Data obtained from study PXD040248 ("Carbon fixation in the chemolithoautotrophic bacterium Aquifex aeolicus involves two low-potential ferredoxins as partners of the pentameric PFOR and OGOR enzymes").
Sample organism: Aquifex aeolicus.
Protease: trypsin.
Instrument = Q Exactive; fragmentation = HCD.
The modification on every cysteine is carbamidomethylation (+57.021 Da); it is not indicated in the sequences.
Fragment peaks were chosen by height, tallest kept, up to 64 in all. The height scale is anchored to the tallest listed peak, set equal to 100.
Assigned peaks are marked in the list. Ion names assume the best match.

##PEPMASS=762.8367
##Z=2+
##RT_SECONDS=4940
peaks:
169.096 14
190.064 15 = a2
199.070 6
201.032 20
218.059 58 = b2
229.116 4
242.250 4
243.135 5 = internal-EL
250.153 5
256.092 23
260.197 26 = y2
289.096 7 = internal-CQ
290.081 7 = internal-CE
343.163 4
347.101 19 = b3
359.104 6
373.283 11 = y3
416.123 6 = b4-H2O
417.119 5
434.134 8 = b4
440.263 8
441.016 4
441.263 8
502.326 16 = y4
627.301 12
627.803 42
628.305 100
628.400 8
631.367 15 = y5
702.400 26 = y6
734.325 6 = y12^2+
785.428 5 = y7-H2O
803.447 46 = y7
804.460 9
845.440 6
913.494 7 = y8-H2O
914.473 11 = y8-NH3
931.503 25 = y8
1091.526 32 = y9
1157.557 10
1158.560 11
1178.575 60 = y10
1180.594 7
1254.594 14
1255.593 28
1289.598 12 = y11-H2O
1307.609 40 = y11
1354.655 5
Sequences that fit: {"GCESCQTAEELLK": "99%"}
Mods: only the fixed ones; Theoretical neutral mass: 1523.6596 Da; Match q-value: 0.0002; Protein: Glutaredoxin-like protein (gua, O66753); Residues: 33-45; Neutral mass: 1523.659 Da; Termini: one end was not made by the enzyme; Stretches of unproven order: L12-K13